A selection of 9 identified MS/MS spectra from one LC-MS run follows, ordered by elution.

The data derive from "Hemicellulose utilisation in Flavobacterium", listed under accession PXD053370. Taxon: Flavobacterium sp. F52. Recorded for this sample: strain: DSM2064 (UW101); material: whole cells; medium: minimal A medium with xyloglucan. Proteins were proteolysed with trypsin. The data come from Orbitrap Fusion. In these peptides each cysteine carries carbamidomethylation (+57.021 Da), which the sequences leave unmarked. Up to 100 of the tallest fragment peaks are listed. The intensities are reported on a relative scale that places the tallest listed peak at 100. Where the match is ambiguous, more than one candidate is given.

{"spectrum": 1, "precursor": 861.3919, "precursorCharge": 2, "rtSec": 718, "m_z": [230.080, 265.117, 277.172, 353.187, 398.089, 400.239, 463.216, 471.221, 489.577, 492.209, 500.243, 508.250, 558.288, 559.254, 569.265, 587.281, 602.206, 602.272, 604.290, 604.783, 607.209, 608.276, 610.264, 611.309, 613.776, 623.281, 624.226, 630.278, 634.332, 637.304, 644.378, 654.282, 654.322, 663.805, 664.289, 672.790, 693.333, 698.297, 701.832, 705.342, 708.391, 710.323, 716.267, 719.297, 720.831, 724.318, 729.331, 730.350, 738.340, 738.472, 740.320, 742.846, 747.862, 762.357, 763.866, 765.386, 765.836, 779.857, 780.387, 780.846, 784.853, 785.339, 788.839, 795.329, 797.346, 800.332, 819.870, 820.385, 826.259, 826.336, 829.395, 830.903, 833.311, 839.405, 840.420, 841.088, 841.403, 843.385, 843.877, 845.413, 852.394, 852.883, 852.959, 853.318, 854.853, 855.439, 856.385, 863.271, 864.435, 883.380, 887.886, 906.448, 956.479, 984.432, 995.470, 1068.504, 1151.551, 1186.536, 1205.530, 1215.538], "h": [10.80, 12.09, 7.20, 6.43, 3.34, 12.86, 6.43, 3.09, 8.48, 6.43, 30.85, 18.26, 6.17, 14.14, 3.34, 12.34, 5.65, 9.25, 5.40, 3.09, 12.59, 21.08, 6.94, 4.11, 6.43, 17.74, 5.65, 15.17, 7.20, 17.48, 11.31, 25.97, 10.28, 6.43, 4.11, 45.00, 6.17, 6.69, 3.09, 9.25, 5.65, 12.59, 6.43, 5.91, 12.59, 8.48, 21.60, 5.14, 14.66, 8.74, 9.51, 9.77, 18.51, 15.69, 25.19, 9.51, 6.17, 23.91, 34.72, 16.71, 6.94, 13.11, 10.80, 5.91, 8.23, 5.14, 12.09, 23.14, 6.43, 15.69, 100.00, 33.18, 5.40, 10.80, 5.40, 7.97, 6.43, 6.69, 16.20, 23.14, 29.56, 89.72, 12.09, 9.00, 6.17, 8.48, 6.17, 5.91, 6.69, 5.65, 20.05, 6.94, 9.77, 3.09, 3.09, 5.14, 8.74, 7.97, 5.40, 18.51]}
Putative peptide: YTIEM(+15.99)TQTTHSHEK - 99%
PTMs: oxidation on M5
Intensity explained: 40%
Backbone bonds with an ion: 9 of 13
Residues whose order the peaks leave open: T6-Q7, S11-K14
Peak labels:
  265.117 b2+
  500.243 y4+
  608.276 y10++
  637.304 y5+
  654.282 b5+
  664.289 y11-NH3++
  672.790 y11++
  720.831 y12-NH3++
  729.331 y12++
  738.340 y6+
  747.862 y13-CH4SO++
  779.857 y13++
  829.395 p-CH4SO++
  839.405 y7+
  852.394 p-H2O++
  852.883 p-NH3++
  883.380 b7+
  984.432 b8+
  1068.504 y9+
  1205.530 b10-NH3+
  1215.538 y10+

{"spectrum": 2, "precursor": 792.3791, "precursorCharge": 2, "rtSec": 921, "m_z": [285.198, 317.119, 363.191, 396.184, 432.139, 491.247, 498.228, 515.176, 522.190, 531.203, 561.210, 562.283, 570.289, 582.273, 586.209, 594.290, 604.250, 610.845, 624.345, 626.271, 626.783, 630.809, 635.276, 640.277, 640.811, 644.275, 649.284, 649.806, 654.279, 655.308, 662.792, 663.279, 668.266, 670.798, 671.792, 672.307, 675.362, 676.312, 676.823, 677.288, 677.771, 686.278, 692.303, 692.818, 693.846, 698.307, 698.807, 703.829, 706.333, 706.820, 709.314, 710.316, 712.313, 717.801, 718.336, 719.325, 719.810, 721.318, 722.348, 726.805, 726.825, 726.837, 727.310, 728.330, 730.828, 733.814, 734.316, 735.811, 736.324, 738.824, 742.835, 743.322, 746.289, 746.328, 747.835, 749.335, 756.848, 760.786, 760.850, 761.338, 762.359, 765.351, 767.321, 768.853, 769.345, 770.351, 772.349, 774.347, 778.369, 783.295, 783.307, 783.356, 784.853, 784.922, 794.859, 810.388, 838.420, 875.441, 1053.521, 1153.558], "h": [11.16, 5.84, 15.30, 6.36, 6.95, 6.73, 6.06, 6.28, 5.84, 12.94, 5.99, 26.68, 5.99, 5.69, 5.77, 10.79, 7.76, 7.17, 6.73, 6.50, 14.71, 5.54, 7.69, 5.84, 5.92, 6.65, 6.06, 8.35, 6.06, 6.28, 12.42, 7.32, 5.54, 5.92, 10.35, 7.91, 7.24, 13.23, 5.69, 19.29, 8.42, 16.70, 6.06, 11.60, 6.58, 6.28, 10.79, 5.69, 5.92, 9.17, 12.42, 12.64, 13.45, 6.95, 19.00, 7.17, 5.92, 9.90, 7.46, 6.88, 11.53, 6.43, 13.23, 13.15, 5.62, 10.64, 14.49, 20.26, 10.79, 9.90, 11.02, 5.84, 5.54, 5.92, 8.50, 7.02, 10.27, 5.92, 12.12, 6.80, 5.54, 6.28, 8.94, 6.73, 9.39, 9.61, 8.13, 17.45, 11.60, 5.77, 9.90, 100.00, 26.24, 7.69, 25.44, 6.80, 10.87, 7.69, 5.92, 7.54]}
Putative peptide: KTSNYDEALAQSEK - 90%
PTMs: none
Intensity explained: 13%
Backbone bonds with an ion: 9 of 13
Residues whose order the peaks leave open: T2-N4, E7-A8, S12-E13
Peak labels:
  363.191 y3+
  491.247 y4+
  562.283 y5+
  594.290 b5+
  675.362 y6+
  709.314 b6+
  710.316 b13-H2O++
  719.325 b13++
  719.810 y13-NH3++
  728.330 y13++
  875.441 y8+
  1153.558 y10+

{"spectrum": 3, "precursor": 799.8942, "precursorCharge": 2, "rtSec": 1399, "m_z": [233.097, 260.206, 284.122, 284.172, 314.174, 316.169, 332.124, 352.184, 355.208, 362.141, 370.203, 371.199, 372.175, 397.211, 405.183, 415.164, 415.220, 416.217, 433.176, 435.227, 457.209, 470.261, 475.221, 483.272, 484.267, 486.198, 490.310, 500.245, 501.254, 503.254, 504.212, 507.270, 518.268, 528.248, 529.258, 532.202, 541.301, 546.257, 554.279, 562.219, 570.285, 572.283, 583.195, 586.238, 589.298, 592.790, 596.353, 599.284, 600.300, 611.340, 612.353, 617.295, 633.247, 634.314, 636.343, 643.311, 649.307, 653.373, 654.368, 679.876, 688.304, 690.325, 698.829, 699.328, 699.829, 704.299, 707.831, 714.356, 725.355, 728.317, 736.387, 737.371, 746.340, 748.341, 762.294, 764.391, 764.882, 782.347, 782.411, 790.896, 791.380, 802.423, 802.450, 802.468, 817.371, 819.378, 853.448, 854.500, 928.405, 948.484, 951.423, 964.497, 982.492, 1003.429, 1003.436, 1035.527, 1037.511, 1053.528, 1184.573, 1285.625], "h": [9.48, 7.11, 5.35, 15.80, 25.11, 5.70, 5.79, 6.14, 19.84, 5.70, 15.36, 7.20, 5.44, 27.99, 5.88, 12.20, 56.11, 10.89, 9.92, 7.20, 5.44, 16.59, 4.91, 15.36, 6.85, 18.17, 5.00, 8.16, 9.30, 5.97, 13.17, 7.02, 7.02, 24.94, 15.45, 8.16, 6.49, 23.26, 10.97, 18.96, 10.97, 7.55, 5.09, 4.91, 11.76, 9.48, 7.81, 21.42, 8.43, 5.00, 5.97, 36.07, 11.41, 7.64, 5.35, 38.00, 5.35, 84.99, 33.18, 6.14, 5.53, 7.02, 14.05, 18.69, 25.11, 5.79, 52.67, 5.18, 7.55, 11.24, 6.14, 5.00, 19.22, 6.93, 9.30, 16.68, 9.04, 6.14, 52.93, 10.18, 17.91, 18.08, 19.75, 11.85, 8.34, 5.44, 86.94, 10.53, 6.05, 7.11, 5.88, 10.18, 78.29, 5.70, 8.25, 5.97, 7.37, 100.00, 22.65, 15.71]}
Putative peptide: AIETMAEAEGLQAHK - 99%
PTMs: none
Intensity explained: 67%
Backbone bonds with an ion: 13 of 14
Residues whose order the peaks leave open: H14-K15
Peak labels:
  233.097 int TM
  284.172 y2+
  314.174 b3+
  355.208 y3+
  362.141 int ETM
  397.211 b4-H2O+
  415.220 b4+
  433.176 int ETMA
  475.221 int IETM
  483.272 y4+
  518.268 y10-H2O++
  528.248 b5-H2O+
  546.257 b5+
  589.298 a6+
  592.790 y11++
  596.353 y5+
  599.284 b6-H2O+
  617.295 b6+
  634.314 y12-H2O++
  636.343 y6-NH3+
  643.311 y12++
  653.373 y6+
  698.829 y13-H2O++
  699.328 y13-NH3++
  699.829 y13-NH3++ M+1
  707.831 y13++
  728.317 b7-H2O+
  746.340 b7+
  764.391 y14++
  782.411 y7+
  790.896 p-H2O++
  791.380 p-NH3++
  817.371 b8+
  853.448 y8+
  928.405 b9-H2O+
  964.497 y9-H2O+
  982.492 y9+
  1003.436 b10+
  1035.527 y10-H2O+
  1053.528 y10+
  1184.573 y11+
  1285.625 y12+

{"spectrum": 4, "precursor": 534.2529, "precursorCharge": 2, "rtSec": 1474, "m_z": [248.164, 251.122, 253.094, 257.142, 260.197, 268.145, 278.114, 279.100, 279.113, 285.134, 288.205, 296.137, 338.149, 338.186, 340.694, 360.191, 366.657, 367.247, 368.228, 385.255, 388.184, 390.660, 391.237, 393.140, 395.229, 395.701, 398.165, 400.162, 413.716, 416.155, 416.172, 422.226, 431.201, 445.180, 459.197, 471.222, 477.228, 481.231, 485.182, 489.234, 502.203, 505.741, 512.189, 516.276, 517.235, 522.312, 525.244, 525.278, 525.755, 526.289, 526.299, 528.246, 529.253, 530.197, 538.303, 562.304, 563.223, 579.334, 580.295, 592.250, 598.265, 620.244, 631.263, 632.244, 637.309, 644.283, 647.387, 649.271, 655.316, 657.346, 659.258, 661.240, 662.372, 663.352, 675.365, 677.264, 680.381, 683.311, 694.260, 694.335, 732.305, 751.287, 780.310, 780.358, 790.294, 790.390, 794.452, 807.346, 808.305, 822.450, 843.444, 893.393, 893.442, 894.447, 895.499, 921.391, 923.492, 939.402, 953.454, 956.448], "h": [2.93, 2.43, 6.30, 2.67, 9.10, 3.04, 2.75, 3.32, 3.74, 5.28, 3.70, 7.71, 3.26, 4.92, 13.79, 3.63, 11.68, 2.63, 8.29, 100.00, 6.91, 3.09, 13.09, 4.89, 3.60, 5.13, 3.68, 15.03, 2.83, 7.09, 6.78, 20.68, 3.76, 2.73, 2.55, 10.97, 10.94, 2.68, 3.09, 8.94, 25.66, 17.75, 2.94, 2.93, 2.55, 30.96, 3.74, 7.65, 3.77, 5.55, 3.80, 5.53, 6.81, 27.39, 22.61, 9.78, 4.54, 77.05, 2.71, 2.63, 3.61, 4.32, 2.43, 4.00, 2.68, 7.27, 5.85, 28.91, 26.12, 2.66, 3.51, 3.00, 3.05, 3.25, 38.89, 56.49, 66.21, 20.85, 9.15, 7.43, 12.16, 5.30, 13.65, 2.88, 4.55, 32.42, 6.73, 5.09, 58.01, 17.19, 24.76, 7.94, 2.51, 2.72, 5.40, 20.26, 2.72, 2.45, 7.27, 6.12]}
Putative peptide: GGYDHFMLK - 99%
PTMs: none
Intensity explained: 40%
Backbone bonds with an ion: 8 of 8
Residues whose order the peaks leave open: none
Peak labels:
  260.197 y2+
  278.114 b3+
  338.186 y5++
  391.237 y3+
  393.140 b4+
  395.701 y6++
  400.162 int DHF
  416.155 int YDH
  416.172 int HFM
  477.228 y7++
  502.203 a5+
  505.741 y8++
  512.189 b5-H2O+
  525.244 p-H2O++
  530.197 b5+
  538.303 y4+
  563.223 int YDHF
  649.271 a6+
  659.258 b6-H2O+
  675.365 y5+
  677.264 b6+
  780.310 a7+
  790.294 b7-H2O+
  790.390 y6+
  808.305 b7+
  893.393 a8+
  921.391 b8+
  953.454 y7+

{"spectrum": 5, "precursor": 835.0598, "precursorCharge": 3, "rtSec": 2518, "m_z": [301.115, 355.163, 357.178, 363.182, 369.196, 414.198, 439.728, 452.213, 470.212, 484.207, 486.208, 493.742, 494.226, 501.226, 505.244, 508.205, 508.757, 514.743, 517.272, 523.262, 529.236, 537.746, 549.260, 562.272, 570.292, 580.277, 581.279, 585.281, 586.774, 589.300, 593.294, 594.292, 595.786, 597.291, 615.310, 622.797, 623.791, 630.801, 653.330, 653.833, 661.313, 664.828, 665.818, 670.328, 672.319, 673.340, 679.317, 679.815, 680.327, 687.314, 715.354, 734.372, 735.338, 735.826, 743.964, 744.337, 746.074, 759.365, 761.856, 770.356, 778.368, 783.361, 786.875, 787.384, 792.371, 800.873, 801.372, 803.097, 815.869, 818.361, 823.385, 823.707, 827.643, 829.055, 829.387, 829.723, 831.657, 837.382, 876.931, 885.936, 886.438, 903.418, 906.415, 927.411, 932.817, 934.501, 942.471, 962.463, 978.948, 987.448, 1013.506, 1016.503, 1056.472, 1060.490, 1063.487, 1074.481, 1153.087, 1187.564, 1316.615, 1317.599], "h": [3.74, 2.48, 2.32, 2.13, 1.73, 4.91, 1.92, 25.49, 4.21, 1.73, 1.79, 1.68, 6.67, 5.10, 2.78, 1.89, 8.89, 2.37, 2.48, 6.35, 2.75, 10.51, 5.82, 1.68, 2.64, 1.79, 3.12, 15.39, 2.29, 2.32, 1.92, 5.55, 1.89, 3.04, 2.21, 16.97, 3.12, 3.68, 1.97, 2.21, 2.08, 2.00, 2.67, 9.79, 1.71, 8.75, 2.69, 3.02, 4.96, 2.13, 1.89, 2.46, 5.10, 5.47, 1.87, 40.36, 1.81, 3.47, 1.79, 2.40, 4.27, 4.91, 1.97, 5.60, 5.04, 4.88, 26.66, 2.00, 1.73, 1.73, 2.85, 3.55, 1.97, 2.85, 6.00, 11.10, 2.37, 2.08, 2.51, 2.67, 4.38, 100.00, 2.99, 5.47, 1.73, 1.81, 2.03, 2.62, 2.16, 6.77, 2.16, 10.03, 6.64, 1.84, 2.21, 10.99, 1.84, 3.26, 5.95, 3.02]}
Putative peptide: NHASIFMWSIGNEIPEQWSEK - 99%
PTMs: none
Intensity explained: 70%
Backbone bonds with an ion: 12 of 20
Residues whose order the peaks leave open: N1-I5, P15-Q17, S19-K21
Peak labels:
  301.115 int GNE
  355.163 int PEQ
  357.178 int NEI
  363.182 y3+
  414.198 int IGNE
  452.213 y7++
  494.226 b8++
  505.244 b5-H2O+
  508.757 y8++
  523.262 b5+
  529.236 b9-NH3++
  537.746 b9++
  549.260 y4+
  585.281 b10-H2O++
  594.292 b10++
  622.797 b11++
  670.328 b6+
  679.815 b12++
  715.354 y12++
  735.338 b13-H2O++
  735.826 b13-NH3++
  744.337 b13++
  783.361 b7-H2O+
  792.371 b14-NH3++
  800.873 b14++
  801.372 b7+
  829.055 p-H2O+++
  829.387 p-NH3+++
  829.723 p-NH3+++ M+1
  903.418 y7+
  987.448 b8+
  1016.503 y8+
  1056.472 b9-H2O+
  1074.481 b9+
  1187.564 b10+
  1316.615 y11+

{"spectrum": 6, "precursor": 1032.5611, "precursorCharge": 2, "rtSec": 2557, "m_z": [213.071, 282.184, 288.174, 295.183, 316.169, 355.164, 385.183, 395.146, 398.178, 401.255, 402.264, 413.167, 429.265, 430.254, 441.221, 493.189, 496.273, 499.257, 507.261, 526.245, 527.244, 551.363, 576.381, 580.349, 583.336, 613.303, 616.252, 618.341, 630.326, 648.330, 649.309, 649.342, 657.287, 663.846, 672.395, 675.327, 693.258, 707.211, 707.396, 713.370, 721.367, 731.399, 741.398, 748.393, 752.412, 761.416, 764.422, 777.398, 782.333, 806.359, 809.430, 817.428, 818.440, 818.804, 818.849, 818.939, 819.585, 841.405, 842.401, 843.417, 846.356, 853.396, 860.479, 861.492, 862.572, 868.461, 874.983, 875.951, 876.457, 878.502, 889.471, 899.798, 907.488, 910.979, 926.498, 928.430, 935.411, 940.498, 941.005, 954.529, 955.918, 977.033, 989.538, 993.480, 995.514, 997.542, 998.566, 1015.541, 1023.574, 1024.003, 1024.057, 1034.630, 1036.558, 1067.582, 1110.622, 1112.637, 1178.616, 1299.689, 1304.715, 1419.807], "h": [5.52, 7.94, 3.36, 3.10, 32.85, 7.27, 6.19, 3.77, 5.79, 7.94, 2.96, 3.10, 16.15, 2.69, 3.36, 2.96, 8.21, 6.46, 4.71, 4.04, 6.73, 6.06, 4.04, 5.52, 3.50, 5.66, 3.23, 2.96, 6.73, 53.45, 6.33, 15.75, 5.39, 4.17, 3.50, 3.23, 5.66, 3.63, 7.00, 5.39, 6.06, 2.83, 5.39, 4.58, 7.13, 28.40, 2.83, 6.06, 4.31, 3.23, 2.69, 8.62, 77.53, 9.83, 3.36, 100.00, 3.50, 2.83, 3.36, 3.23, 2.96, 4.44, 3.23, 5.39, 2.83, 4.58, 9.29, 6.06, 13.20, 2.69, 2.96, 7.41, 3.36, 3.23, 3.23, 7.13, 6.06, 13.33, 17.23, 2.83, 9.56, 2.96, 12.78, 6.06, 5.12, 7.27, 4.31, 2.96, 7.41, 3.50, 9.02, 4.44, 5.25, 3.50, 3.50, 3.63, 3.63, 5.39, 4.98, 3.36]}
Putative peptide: LAMLPGEEIIHVLPQEFK - 99%
PTMs: none
Intensity explained: 49%
Backbone bonds with an ion: 10 of 17
Residues whose order the peaks leave open: L1-A2, P5-G6, P14-K18
Peak labels:
  288.174 a3+
  316.169 b3+
  413.167 int PGEE
  526.245 int PGEEI
  583.336 b6+
  630.326 y5-H2O+
  648.330 y5+
  741.398 y12++
  761.416 y6+
  809.430 y14-H2O++
  818.440 y14++
  818.939 y14++ M+1
  841.405 b8+
  860.479 y7+
  874.983 y15++
  940.498 y16++
  941.005 y16++ M+1
  997.542 y8+
  1023.574 p-H2O++
  1024.057 p-NH3++
  1067.582 b10+
  1110.622 y9+

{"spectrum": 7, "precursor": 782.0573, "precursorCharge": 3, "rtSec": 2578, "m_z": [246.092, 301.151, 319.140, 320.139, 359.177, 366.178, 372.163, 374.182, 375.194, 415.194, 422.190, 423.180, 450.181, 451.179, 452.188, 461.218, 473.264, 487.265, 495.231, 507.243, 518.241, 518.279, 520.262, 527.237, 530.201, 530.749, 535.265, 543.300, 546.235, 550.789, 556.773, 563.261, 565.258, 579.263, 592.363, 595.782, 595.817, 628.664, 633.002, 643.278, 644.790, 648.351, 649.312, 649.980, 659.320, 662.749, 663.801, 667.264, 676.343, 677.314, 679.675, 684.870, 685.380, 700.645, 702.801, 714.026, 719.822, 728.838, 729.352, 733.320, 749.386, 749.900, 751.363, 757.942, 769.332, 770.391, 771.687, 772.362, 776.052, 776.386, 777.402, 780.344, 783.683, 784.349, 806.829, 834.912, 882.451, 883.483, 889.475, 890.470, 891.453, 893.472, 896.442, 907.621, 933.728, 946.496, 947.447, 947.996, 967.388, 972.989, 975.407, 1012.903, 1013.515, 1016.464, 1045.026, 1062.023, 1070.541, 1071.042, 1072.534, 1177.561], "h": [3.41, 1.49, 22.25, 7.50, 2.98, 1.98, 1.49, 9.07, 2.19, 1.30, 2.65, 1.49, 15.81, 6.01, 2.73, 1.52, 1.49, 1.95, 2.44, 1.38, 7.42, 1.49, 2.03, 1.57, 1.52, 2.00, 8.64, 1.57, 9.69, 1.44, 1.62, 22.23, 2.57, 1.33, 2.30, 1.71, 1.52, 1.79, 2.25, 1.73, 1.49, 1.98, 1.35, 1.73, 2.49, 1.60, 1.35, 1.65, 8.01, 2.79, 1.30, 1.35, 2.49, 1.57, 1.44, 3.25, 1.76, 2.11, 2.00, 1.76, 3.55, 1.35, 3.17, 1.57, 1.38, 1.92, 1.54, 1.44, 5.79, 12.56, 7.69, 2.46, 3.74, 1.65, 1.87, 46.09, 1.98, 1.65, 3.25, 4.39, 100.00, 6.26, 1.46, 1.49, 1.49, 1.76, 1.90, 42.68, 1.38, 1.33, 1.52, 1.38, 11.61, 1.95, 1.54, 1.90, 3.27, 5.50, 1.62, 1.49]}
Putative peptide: GFNMIIDGELDHLPEAAFNLK - 90%
PTMs: none
Intensity explained: 66%
Backbone bonds with an ion: 7 of 20
Residues whose order the peaks leave open: G1-F2, G8-L13, P14-K21
Peak labels:
  319.140 b3+
  366.178 int LDH
  450.181 b4+
  535.265 a5+
  546.235 b5-NH3+
  563.261 b5+
  648.351 a6+
  659.320 b6-NH3+
  676.343 b6+
  714.026 y19+++
  776.052 p-H2O+++
  776.386 p-NH3+++
  777.402 y14++
  834.912 y15++
  882.451 y16-H2O++
  889.475 y8+
  891.453 y16++
  947.996 y17++
  1013.515 y18++
  1062.023 y19-NH3++
  1070.541 y19++
  1071.042 y19++ M+1

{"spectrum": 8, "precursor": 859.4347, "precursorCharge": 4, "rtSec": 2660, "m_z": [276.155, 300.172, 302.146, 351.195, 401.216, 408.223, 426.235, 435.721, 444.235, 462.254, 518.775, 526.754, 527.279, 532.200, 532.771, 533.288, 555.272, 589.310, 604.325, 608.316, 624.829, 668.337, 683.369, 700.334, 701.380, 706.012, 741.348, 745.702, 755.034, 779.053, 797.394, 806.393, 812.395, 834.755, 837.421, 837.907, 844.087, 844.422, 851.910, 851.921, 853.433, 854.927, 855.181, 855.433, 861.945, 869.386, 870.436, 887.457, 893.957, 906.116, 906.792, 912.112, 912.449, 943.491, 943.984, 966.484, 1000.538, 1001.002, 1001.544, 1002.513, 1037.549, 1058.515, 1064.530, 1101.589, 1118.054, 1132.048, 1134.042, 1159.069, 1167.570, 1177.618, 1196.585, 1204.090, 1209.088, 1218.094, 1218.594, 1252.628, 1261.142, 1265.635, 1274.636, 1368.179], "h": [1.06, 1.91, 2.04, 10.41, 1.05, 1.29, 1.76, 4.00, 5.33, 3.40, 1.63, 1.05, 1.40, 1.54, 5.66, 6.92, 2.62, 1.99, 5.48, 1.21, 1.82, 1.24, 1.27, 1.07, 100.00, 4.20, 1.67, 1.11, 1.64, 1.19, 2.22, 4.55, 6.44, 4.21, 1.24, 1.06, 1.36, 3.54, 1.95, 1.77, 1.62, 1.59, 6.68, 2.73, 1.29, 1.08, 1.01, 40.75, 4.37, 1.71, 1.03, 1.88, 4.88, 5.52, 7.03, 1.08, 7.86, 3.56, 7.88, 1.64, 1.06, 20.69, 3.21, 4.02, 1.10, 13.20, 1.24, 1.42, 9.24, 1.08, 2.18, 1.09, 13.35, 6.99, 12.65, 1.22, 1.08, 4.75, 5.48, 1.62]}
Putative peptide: TQALGHLEDVIASSGHGLVDDFATLWPAASVEK - 99%
PTMs: none
Intensity explained: 87%
Backbone bonds with an ion: 19 of 32
Residues whose order the peaks leave open: T1-H6, L7-V10, S14-G17, S30-V31, E32-K33
Peak labels:
  276.155 y2+
  300.172 int LW
  351.195 y7++
  401.216 int TLW
  426.235 int PAASV
  435.721 y8-NH3++
  444.235 y8++
  462.254 y4+
  532.771 b10++
  533.288 y5+
  555.272 int PAASVE
  589.310 b11++
  604.325 y6+
  608.316 b6+
  624.829 b12++
  668.337 b13++
  683.369 y7-H2O+
  701.380 y7+
  706.012 b21+++
  755.034 b22+++
  812.395 b24+++
  837.421 b17++
  854.927 p-H2O++++
  855.181 p-NH3++++
  855.433 p-NH3++++ M+1
  870.436 y8-NH3+
  887.457 y8+
  893.957 b18++
  912.112 b26+++
  912.449 b26+++ M+1
  943.491 b19++
  943.984 b19++ M+1
  1000.538 y9+
  1001.002 b20++
  1001.544 y9+ M+1
  1058.515 b21++
  1064.530 b10+
  1101.589 y10+
  1132.048 b22++
  1159.069 b23-NH3++
  1167.570 b23++
  1177.618 b11+
  1209.088 b24-H2O++
  1218.094 b24++
  1218.594 b24++ M+1
  1265.635 b25-H2O++
  1274.636 b25++

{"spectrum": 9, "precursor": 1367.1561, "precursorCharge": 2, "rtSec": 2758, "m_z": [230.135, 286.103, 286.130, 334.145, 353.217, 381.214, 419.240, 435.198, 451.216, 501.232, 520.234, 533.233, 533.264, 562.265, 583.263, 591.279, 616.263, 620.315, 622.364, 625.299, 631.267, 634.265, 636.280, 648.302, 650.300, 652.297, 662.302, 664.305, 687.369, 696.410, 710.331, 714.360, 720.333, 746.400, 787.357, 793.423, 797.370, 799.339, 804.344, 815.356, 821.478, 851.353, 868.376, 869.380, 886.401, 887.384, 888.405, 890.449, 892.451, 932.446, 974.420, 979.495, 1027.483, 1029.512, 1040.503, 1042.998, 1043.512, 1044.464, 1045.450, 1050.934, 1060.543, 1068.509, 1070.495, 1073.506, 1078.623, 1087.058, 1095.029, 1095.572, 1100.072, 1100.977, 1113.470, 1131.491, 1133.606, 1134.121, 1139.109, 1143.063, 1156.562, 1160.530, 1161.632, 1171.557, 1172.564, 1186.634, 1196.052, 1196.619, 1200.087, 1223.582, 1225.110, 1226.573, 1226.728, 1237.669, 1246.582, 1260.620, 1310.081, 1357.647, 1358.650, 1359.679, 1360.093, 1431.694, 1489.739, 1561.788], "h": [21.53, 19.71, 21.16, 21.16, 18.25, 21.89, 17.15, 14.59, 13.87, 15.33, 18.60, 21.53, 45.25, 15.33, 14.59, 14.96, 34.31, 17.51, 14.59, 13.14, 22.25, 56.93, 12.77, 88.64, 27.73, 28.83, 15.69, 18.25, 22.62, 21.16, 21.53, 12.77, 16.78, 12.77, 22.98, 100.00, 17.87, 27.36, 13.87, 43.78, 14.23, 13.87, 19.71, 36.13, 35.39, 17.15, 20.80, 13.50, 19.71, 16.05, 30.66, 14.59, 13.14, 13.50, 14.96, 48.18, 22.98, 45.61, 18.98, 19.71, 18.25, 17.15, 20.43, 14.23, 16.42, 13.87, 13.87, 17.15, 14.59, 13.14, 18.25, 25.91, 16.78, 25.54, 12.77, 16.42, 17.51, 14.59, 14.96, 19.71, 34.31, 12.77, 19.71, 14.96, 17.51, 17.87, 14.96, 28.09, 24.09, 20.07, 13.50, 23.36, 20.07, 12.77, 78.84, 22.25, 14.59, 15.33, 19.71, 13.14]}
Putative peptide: TSVNSYYASASLGFLDTYFIDATAR - 90%
PTMs: none
Intensity explained: 27%
Backbone bonds with an ion: 10 of 24
Residues whose order the peaks leave open: T1-V3, N4-Y6, S9-A10, G13-L15, D16-Y18, F19-I20, D21-R25
Peak labels:
  533.264 y5+
  652.297 b6+
  793.423 y7+
  815.356 b7+
  868.376 b8-H2O+
  869.380 b8-NH3+
  886.401 b8+
  1040.503 y9-NH3+
  1044.464 b10+
  1113.470 b11-H2O+
  1131.491 b11+
  1172.564 y10+
  1223.582 y22++
  1226.573 b12-H2O+
  1358.650 p-NH3++
  1489.739 y13+